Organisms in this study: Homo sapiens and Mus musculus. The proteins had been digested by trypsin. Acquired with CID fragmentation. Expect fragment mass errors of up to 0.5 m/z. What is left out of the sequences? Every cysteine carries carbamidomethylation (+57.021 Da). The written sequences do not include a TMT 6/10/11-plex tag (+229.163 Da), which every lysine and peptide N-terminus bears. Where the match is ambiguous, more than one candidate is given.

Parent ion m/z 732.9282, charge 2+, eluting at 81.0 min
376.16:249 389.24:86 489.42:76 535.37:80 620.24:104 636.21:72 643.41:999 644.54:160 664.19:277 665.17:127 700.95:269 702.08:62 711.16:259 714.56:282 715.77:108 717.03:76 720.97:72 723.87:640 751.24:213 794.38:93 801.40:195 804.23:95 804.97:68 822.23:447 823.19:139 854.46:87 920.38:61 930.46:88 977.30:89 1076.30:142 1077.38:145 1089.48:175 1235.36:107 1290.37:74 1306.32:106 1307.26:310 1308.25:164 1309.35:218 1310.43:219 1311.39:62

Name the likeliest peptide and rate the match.
- GTFESAPGIK	near certain

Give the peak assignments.
376.16	y1
489.42	y2
643.41	y4
714.56	y5
801.40	y6
930.46	y7
1077.38	y8
535.37	b3
664.19	b4
751.24	b5
822.23	b6
1089.48	b9
804.23	b6-18
636.21	a4
723.87	precursor-18^2
644.54	y4 iso1
665.17	b4 iso1
823.19	b6 iso1

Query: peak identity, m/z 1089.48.
Peak m/z 1089.48 -> b9: the first 9 residues (GTFESAPGI), charge 1+.

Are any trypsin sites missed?
No site was missed.

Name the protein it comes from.
G-protein coupled receptor-associated sorting protein 1 (Gprasp1, Q5U4C1, Mus musculus), residues 826 to 835.

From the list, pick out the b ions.
b3, b4, b5, b6 and b9.